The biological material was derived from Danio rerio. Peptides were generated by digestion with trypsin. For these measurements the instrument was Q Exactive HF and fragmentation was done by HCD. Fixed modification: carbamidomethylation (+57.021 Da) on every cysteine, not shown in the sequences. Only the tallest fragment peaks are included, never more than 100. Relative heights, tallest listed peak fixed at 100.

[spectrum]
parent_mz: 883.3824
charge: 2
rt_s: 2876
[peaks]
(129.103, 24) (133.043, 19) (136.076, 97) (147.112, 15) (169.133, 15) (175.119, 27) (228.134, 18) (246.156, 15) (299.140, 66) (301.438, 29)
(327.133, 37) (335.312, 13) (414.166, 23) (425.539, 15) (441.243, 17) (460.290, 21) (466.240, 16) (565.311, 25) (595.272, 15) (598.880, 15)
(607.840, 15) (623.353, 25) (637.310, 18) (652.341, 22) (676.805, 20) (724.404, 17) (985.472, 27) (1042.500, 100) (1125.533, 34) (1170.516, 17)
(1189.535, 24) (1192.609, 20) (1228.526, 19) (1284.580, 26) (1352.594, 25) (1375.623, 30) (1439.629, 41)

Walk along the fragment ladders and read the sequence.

The precursor at m/z 883.3824, charge 2+, has a neutral mass of 1764.750 Da.

y ladder, read from the C-terminal end, beginning with water plus a proton (19.018):
y1 175.119: +156.101 = R
y2 246.156: +71.037 = A
y4 460.290: +214.134 = a gap consistent with L/I + T
y5 623.353: +163.063 = Y
y6 724.404: +101.051 = T
y8 985.472: +261.068 = a gap consistent with C(+57.02) + T, or M(+15.99) + N
y9 1042.500: +57.028 = G
y10 1189.535: +147.035 = M(+15.99)
y11 1352.594: +163.059 = Y
y12 1439.629: +87.035 = S
Mass difference, last y ion to MH+: 326.13 = a gap consistent with Y + Y

Stepping through the b ions from the N-terminus, beginning from a proton (1.007):
b2 327.133: +326.126 = a gap consistent with Y + Y
b3 414.166: +87.033 = S

Reading, N- to C-terminus: [326.126]SYM(ox)G[261.068]TY[214.134]AR (unresolved stretches are given as masses).

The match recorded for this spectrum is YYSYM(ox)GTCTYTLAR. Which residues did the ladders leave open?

326.126 Da is YY, whose residues add up to 326.127.
261.068 Da is TC(cam), whose residues add up to 261.078.
214.134 Da is TL, whose residues add up to 214.132.
Total: 1764.749 Da calculated, 1764.750 Da from the precursor.

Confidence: secure
Assignments:
| m/z | ion |
|---|---|
| 175.119 | y(1) +R |
| 246.156 | y(2) +A |
| 460.290 | y(4) +TL |
| 623.353 | y(5) +Y |
| 724.404 | y(6) +T |
| 985.472 | y(8) +TC |
| 1042.500 | y(9) +G |
| 1189.535 | y(10) +M(ox) |
| 595.272 | y(10)^2+ |
| 1352.594 | y(11) +Y |
| 676.805 | y(11)^2+ |
| 1439.629 | y(12) +S |
| 327.133 | b(2) +YY |
| 414.166 | b(3) +S |
| 1125.533 | y(10)-64 |
| 299.140 | a(2) |
| 133.043 | immonium C(cam) |
| 136.076 | immonium Y |